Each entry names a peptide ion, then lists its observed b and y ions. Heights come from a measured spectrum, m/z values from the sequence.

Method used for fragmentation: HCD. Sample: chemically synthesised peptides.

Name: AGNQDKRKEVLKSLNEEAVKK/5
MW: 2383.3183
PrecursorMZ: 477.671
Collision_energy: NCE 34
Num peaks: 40
129.07 330 b2
147.11 999 y1
187.64 50 y3++
223.16 180 y4++
243.11 100 b3
275.21 689 y2
287.68 50 y5++
352.20 40 y6++
371.17 20 b4
374.28 340 y3
385.70 30 b7++
409.22 140 y7++
420.25 30 y11+++
445.31 809 y4
449.75 50 b8++
456.60 60 b12+++
465.77 110 y8++
485.61 50 b13+++
486.19 110 b5
509.28 200 y9++
523.30 90 b14+++
561.32 220 b15+++
563.80 170 b10++
573.33 150 y10++
574.36 370 y5
604.33 150 b16+++
620.34 320 b11++
629.87 60 y11++
633.72 80 y16+++
647.34 130 b17+++
672.06 110 y17+++
684.39 130 b12++
703.40 250 y6
714.75 60 y18+++
727.91 90 b13++
784.45 70 b14++
817.44 180 y7
841.47 50 b15++
970.51 50 b17++
1017.56 90 y9

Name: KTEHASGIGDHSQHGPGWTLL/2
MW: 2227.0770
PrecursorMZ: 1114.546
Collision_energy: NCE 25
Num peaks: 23
496.25 180 b4
567.29 240 b5
654.32 140 b6
686.39 220 y6
711.34 70 b7
743.41 480 y7
824.43 340 b8
848.89 90 b17++
880.47 200 y8
881.45 70 b9
935.45 260 y18++
941.93 470 b18++
992.46 430 b19++
996.47 559 b10
999.97 150 y19++
1049.00 999 b20++
1050.50 380 y20++
1095.56 150 y10
1133.53 110 b11
1232.62 350 y11
1348.62 80 b13
1404.67 70 y13
1485.68 110 b14

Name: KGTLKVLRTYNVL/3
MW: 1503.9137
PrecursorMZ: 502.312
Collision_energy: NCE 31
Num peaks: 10
132.10 230 y1
186.12 20 b2
231.17 40 y2
400.26 20 b4
528.35 30 b5
580.86 60 b10++
609.88 10 y10++
637.88 999 b11++
687.42 350 b12++
688.92 10 y12++

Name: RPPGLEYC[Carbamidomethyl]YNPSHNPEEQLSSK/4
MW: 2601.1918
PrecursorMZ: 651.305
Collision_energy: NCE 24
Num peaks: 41
234.14 20 y2
254.16 40 b2
261.16 10 b5++
321.18 40 y3
325.68 130 b6++
407.22 160 b7++
408.24 100 b4
434.26 30 y4
451.55 60 y12+++
459.23 80 y8++
487.23 270 b8++
489.57 30 y13+++
521.32 190 b5
543.92 30 y14+++
562.32 40 y5
568.76 150 b9++
584.78 60 y10++
597.27 80 y15+++
625.78 160 b10++
628.30 40 y11++
650.36 509 b6
651.62 170 y16+++
676.83 999 y12++
691.36 110 y6
733.85 490 y13++
783.69 10 y20+++
813.43 250 b7
815.38 659 y14++
820.40 10 y7
843.38 70 b14++
895.39 330 y15++
917.46 100 y8
956.43 20 b16++
973.46 180 b8
976.93 220 y16++
1031.50 40 y9
1041.45 20 y17++
1136.52 40 b9
1168.56 10 y10
1250.56 20 b10
1352.64 20 y12

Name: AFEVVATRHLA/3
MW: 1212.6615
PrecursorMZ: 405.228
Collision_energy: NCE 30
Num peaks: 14
203.14 110 y2
219.11 230 b2
334.70 100 y6++
340.20 60 y3
348.16 40 b3
384.23 390 y7++
433.76 210 y8++
496.30 90 y4
498.29 210 y9++
571.82 50 y10++
597.35 370 y5
668.38 999 y6
767.45 859 y7
866.52 160 y8

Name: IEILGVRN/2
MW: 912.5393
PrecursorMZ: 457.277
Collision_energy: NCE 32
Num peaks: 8
243.13 659 b2
279.67 20 y5++
356.22 70 b3
388.23 20 y3
445.25 470 y4
558.34 689 y5
671.42 999 y6
800.46 410 y7

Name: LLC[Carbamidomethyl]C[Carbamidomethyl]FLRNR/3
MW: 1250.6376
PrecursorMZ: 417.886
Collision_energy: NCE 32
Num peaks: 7
175.12 80 y1
227.18 30 b2
289.16 30 y2
353.21 30 y5++
433.23 110 y6++
513.24 999 y7++
569.78 699 y8++

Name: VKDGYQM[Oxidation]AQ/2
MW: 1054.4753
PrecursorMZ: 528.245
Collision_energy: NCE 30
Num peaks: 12
147.08 999 y1
218.11 480 y2
228.17 290 b2
343.20 100 b3
346.17 110 b6++
365.15 260 y3
419.69 230 b7++
493.21 110 y4
691.34 280 b6
838.38 180 b7
909.41 390 b8
956.41 210 y8

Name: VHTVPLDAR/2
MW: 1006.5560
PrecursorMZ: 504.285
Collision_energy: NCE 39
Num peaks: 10
175.12 150 y1
237.13 599 b2
246.16 999 y2
338.18 150 b3
361.18 30 y3
454.75 20 y8++
474.27 10 y4
571.32 330 y5
670.39 170 y6
771.44 430 y7

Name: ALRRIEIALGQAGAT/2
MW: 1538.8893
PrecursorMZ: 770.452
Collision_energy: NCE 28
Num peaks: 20
120.07 30 y1
191.10 30 y2
319.16 40 y4
341.23 40 b3
447.22 20 y5
462.29 50 b8++
497.33 40 b4
504.24 60 y6
518.83 100 b9++
547.35 100 b10++
611.37 190 b11++
617.33 50 y7
646.89 170 b12++
675.40 270 b13++
678.39 30 y13++
688.36 30 y8
710.92 509 b14++
739.46 999 b6
801.45 50 y9
923.58 40 b8

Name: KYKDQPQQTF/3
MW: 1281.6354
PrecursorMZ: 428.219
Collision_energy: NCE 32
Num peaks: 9
166.09 999 y1
267.13 220 y2
292.17 140 b2
380.70 240 b6++
420.26 20 b3
444.73 370 b7++
508.76 70 b8++
663.35 180 b5
888.46 80 b7